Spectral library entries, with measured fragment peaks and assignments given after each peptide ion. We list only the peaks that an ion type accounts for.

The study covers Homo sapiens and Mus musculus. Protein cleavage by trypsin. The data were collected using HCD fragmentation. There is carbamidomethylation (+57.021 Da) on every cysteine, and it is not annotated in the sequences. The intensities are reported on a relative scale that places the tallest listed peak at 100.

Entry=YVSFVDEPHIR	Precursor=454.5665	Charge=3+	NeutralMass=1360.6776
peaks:
110.071 : 3 <imm(H)>
120.081 : 38 <imm(F)>
136.076 : 100 <imm(Y)>
159.112 : 2 <internal-VS-28>
169.096 : 1 <internal-VS-18>
175.119 : 12 <y1>
187.108 : 3 <internal-VS>
207.113 : 62 <internal-SF-28>
215.103 : 4 <internal-VD>
219.149 : 7 <internal-FV-28>
223.155 : 2 <internal-HI-28>
235.108 : 31 <internal-SF>
235.144 : 63 <a2>
245.076 : 1 <internal-DE>
247.143 : 2 <internal-FV>
251.150 : 5 <internal-HI>
261.660 : 6 <y4^2>
263.139 : 9 <b2>
288.203 : 4 <y2>
316.165 : 3 <internal-VSF-18>
317.177 : 4 <y5-18^2>
334.177 : 3 <internal-VSF>
344.147 : 2 <internal-VDE>
362.168 : 2 <internal-FVD>
383.698 : 3 <y6^2>
425.263 : 3 <y3>
433.230 : 6 <y7^2>
449.203 : 2 <internal-SFVD>
505.286 : 2 <y4-17>
506.760 : 2 <y8^2>
507.264 : 2 <y8^2 13C>
522.314 : 36 <y4>
541.273 : 1 <y9-18^2>
550.275 : 2 <y9^2>
633.341 : 4 <y5-18>
651.357 : 21 <y5>
748.368 : 1 <y6-18>
766.383 : 48 <y6>
848.430 : 1 <y7-17>
865.452 : 34 <y7>
1012.520 : 2 <y8>
1099.557 : 2 <y9>
Confidence: very high

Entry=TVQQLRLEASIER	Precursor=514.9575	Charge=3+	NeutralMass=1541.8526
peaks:
112.087 : 2 <imm(R-17)>
131.082 : 7 <internal-AS-28>
141.066 : 2 <internal-AS-18>
159.076 : 7 <internal-AS>
173.128 : 77 <a2>
175.119 : 16 <y1>
183.113 : 2 <b2-18>
201.123 : 16 <b2>
228.134 : 3 <internal-VQ>
417.246 : 2 <y3>
487.272 : 3 <y8^2>
504.277 : 3 <y4>
509.280 : 5 <precursor-17^3>
543.816 : 8 <y9^2>
575.314 : 8 <y5>
598.836 : 3 <y10-18^2>
599.329 : 4 <y10-17^2>
607.845 : 18 <y10^2>
662.871 : 9 <y11-18^2>
663.367 : 21 <y11-17^2>
671.875 : 100 <y11^2>
704.359 : 4 <y6>
721.411 : 7 <y12^2>
817.444 : 5 <y7>
Confidence: very high

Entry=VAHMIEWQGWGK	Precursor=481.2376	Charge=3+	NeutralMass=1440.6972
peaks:
110.071 : 17 <imm(H)>
129.102 : 23 <y1-18>
130.085 : 10 <y1-17>
143.118 : 5 <a2>
147.113 : 18 <y1>
159.092 : 100 <imm(W)>
171.113 : 3 <b2>
186.089 : 2 <internal-QG>
186.123 : 12 <y2-18>
187.107 : 3 <y2-17>
204.134 : 47 <y2>
209.104 : 8 <internal-AH>
216.113 : 5 <internal-GW-28>
244.108 : 6 <internal-GW>
269.105 : 8 <internal-HM>
308.171 : 38 <b3>
315.143 : 3 <internal-WQ>
340.144 : 8 <internal-AHM>
372.164 : 3 <internal-WQG>
372.678 : 3 <y6-17^2>
374.176 : 2 <internal-MIE>
382.190 : 2 <internal-HMI>
390.212 : 10 <y3>
411.217 : 12 <a4>
434.215 : 2 <b7^2>
439.212 : 31 <b4>
447.234 : 64 <y4>
453.229 : 3 <internal-AHMI>
511.232 : 5 <internal-HMIE>
524.297 : 5 <a5>
552.295 : 21 <b5>
558.267 : 41 <y5-17>
575.293 : 17 <y5>
663.322 : 3 <b6-18>
681.338 : 42 <b6>
761.374 : 12 <y6>
839.421 : 2 <a7>
849.410 : 2 <b7-18>
867.422 : 8 <b7>
872.403 : 2 <y7-18>
1134.548 : 2 <y9>
Confidence: very high

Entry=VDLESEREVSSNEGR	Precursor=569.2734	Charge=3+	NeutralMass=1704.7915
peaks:
175.119 : 11 <y1>
187.107 : 49 <a2>
215.102 : 13 <b2>
232.140 : 34 <y2>
361.181 : 8 <y3>
517.254 : 4 <y9^2>
520.261 : 3 <b9-18^2>
625.290 : 28 <y11^2>
632.271 : 3 <y6-17>
649.289 : 10 <y6>
689.814 : 37 <y12^2>
737.847 : 4 <b13^2>
746.356 : 55 <y13^2>
748.361 : 4 <y7>
795.358 : 6 <y14-17^2>
803.860 : 100 <y14^2>
877.395 : 3 <y8>
Confidence: high